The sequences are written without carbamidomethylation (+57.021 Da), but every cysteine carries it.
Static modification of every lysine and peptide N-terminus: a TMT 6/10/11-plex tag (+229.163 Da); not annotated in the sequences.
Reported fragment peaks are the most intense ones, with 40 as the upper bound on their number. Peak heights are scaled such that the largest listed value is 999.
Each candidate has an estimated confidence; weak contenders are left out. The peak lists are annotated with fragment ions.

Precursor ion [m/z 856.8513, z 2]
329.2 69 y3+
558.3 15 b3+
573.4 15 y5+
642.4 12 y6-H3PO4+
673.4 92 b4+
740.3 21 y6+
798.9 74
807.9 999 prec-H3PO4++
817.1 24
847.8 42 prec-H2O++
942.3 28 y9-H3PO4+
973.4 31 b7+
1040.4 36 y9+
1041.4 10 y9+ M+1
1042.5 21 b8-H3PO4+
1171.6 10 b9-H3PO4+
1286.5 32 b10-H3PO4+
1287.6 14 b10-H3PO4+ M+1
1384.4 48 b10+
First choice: AQEDGQDS(ph)EDGPR (confident, 99%)
Modifications: phosphorylation on S8
Chemical formula: C61[13C]4H103N19[15N]O32P
Explained intensity: 94%
Cleavages seen: 5 of 12
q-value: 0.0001
Protein match: Hepatoma-derived growth factor-related protein 2 (Hdgfl2, Q3UMU9)
Position in protein: 613-625
Taxon: Mus musculus
Observed mass: 1711.688 Da

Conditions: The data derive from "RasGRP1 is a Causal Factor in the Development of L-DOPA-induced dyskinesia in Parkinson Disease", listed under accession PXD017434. Organism(s): Mus musculus. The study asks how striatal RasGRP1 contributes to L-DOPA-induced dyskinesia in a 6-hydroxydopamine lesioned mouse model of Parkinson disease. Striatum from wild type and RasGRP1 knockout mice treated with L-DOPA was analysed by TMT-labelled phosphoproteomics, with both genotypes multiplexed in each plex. Conditions of this sample: material: striatum; treatment: L-DOPA; extract: phosphopeptide enrichment (Fe-NTA). The proteins had been digested by trypsin. Recorded with CID fragmentation (instrument: Orbitrap Fusion). Fragments were measured at unit resolution, so match them within 0.5 m/z.